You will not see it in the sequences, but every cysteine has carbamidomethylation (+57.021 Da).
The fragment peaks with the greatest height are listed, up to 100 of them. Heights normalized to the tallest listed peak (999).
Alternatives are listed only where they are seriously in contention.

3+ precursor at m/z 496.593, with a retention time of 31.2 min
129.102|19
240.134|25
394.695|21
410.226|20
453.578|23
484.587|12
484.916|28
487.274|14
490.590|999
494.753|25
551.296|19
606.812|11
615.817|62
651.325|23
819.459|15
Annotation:
y_5: 651.325
y_6++ +H: 394.695
y_8++ +TV: 494.753
y_9++ +I: 551.296
y_10++ +E: 615.817
y_11+++ +K: 453.578
y_1-H2O: 129.102
y_10-H2O++: 606.812
b_2-H2O: 240.134
b_7-H2O++: 410.226
parent-H2O+++: 490.590
Assignment: EKEITVHFWNGK (confidence 0.90)
Formula: C69H102N18O19
Calculated monoisotopic mass: 1486.7569 Da
Cleavages seen: 6 of 11
Measured neutral mass: 1486.757 Da
Order not fixed by the main ion series: T5-V6, F8-K12

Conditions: Fragmentation by HCD. Origin: chemical peptide synthesis.